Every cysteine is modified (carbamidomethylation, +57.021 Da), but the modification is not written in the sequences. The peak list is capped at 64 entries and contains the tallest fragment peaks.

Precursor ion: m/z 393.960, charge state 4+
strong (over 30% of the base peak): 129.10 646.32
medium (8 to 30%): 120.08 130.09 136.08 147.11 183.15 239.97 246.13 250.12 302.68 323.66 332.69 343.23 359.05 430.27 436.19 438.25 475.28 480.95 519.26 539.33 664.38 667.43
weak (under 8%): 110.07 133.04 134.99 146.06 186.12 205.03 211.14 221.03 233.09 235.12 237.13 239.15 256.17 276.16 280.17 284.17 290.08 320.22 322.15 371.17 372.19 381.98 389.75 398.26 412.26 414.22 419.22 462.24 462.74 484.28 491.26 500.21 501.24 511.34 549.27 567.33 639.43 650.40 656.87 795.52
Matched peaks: y1 at 147.11; y3 at 343.23; y4 at 430.27; y5 at 567.33; y5^2+ at 284.17; y6 at 664.38; y6^2+ at 332.69; y7^2+ at 414.22; b2 at 186.12; b4 at 372.19; b5 at 519.26; y1-18 at 129.10; y1-17 at 130.09; y4-18 at 412.26; y8-17^2+ at 462.74; b5-18 at 501.24; a5 at 491.26; internal PHS at 322.15; internal KEGF at 462.24; immonium H at 110.07; immonium F at 120.08; immonium Y at 136.08
Proposed peptide: GKEGFINYPHSPVK, probability 0.99
Theoretical neutral mass: 1571.8096 Da; Matched intensity: 44%; Bonds covered: 9 of 13; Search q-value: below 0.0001; Species: Staphylococcus aureus

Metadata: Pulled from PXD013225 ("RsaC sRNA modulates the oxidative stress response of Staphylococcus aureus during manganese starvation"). The origin of the sample is Staphylococcus aureus. Recorded for this sample: material: cytoplasmic proteins; method: label-free nanoLC-MS/MS. The proteins had been digested by trypsin.